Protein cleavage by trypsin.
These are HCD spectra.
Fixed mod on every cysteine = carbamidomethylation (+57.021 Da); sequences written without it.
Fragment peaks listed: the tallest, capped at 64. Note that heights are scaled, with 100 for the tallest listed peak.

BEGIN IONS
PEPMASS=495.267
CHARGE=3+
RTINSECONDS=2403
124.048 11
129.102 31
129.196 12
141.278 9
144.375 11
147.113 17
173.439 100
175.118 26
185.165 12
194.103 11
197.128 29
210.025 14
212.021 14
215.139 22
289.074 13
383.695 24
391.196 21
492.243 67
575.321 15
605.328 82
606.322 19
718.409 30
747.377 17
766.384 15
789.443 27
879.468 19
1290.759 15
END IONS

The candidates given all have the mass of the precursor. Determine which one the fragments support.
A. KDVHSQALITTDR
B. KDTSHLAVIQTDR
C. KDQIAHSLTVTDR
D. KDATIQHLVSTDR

Answer: A, KDVHSQALITTDR. A count of matched b and y ions gives 9 for A, 2 for B, 2 for C and 2 for D.

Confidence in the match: firm
Peaks accounted for:
175.118 y1
197.128 int IT-H2O
215.139 int IT
383.695 b7(2+)
391.196 y3
492.243 y4
605.328 y5
718.409 y6
766.384 b7
789.443 y7
879.468 b8